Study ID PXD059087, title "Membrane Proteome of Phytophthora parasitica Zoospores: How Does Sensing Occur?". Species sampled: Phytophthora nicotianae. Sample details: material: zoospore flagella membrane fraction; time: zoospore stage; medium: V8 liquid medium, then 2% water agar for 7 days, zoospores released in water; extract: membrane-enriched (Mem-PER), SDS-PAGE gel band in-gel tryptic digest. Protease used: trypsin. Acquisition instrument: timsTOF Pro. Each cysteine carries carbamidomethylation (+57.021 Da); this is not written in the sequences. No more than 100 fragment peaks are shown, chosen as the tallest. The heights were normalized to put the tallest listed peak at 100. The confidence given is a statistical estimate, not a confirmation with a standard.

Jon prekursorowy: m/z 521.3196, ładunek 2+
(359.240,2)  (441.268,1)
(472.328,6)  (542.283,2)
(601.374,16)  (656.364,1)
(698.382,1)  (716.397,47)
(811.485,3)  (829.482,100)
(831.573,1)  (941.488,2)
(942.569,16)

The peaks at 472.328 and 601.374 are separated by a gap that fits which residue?
The interval measures 129.046 and matches glutamate (E), residue mass 129.043.

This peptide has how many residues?
Length: 9 residues.

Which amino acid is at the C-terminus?
Arginine, i.e. R.

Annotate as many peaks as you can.
y3 +ALR	359.240
y4 +L	472.328
y5 +E	601.374
y6 +D	716.397
y7 +L	829.482
y8 +L	942.569
b4	441.268
y6-H2O	698.382
y7-H2O	811.485

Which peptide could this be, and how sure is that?
#1 VLLDELALR (prob. 99%)

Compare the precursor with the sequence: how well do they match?
Taking 521.3188 as the calculated m/z, the error equals +1.6 ppm.

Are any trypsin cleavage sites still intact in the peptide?
Count: 0.

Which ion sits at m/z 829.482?
m/z 829.482 is due to y7, that is, the last 7 residues (LDELALR), charge 1+.